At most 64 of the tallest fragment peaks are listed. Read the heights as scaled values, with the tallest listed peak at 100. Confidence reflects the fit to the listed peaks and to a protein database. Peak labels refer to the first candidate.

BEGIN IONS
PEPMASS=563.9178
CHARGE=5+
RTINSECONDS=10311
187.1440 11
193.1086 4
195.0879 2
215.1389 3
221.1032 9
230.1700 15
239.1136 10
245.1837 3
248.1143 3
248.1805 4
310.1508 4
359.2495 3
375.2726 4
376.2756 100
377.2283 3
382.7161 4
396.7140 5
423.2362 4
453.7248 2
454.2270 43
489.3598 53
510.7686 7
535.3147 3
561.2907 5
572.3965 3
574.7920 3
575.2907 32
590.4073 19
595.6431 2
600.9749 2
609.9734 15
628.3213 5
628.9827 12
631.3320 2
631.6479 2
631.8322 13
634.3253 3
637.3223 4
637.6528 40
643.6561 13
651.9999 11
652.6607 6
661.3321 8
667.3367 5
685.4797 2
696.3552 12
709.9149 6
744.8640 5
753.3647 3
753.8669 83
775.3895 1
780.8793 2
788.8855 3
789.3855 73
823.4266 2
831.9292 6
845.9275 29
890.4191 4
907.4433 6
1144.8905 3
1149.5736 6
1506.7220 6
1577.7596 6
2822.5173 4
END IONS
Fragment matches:
376.2756 y1 +K(tmt)
489.3598 y2 +L
245.1837 y2^2
590.4073 y3 +T
396.7140 b4^2
907.4433 b5 +D
454.2270 b5^2
510.7686 b6^2 +L
1149.5736 b7 +E
575.2907 b7^2
631.8322 b8^2 +L
696.3552 b9^2 +E
1506.7220 b10 +D
753.8669 b10^2
1577.7596 b11 +A
789.3855 b11^2
845.9275 b12^2 +I
609.9734 b13^3 +H
643.6561 b14^3 +T
667.3367 b15^3 +A
359.2495 y1-17
572.3965 y3-18
685.4797 y4-18
775.3895 b4-17
890.4191 b5-17
744.8640 b10-18^2
780.8793 b11-17^2
187.1440 internal LT-28
215.1389 internal LT
221.1032 internal HT-18
239.1136 internal HT
310.1508 internal HTA
423.2362 internal AIHT
230.1700 whole tag
Top candidate: (tmt)-RYNEDLELEDAIHTAILTLK(tmt)
Confidence: high
Competing matches: n/a
Chemical formula: C120[13C]8H209N29[15N]2O39
Monoisotopic mass: 2814.5533 Da
Precursor mass error: -0.2 ppm
Explained intensity: 79%
Bonds covered: 15 of 19
Protein match: Proteasome subunit alpha type-2 (PSMA2, P25787)
Species: Homo sapiens
Precursor neutral mass: 2814.553 Da
Stretches of unproven order: R1-E4

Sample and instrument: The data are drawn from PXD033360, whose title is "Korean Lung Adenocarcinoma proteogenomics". Derived from Homo sapiens. Recorded for this sample: material: lung tissue; clinical group: never-smoker lung adenocarcinoma without EGFR or ALK alteration; extract: tryptic peptides, high-pH reversed-phase fraction, global proteome; fraction: 20. Protease for the digest: trypsin. Note that the data were acquired on Q Exactive with HCD fragmentation.